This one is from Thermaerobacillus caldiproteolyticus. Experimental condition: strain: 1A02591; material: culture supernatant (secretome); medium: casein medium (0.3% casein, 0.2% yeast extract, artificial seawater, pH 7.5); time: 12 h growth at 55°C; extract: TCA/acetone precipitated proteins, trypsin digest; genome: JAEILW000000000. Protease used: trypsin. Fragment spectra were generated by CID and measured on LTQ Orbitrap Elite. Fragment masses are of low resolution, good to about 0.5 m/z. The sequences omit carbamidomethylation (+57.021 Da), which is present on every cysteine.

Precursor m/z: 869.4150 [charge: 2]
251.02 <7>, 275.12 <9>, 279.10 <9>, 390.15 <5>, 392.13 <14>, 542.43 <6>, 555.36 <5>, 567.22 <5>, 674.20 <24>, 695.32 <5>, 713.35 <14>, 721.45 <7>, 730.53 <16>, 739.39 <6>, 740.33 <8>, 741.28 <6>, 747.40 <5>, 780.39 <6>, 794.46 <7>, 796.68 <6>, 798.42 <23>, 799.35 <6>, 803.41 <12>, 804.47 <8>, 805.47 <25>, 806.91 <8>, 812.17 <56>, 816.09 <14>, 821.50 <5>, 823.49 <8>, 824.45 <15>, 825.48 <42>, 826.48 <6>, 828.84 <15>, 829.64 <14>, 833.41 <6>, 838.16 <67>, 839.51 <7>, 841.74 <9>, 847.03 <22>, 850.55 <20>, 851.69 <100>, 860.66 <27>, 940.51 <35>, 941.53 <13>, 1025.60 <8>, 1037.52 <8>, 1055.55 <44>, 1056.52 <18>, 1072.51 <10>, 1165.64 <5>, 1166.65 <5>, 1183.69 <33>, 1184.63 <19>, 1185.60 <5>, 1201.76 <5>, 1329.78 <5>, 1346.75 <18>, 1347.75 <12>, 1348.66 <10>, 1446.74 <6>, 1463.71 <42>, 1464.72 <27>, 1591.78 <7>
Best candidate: DYIYKDNICYDKK, probability 99%
Molecular formula: C78H116N18O25S; Calculated mass: 1736.8080 Da; Mass error: +4.3 ppm; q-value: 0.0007; Organism: Thermaerobacillus caldiproteolyticus; Order not shown by the fragments: N7-I8
Interpreted peaks:
251.02  a_2
275.12  y_2
279.10  b_2
390.15  y_3
392.13  b_3
555.36  b_4
674.20  y_10++
695.32  y_5-H2O
713.35  y_5
721.45  y_11-H2O++
730.53  y_11++
780.39  b_6-H2O
798.42  b_6
799.35  b_6 M+1
812.17  y_12++
860.66  prec-H2O++
940.51  y_7
941.53  y_7 M+1
1025.60  b_8
1037.52  y_8-H2O
1055.55  y_8
1056.52  y_8 M+1
1165.64  y_9-H2O
1183.69  y_9
1184.63  y_9 M+1
1185.60  b_9
1329.78  y_10-NH3
1346.75  y_10
1347.75  y_10 M+1
1348.66  b_10
1446.74  b_11-NH3
1463.71  b_11
1464.72  b_11 M+1
1591.78  b_12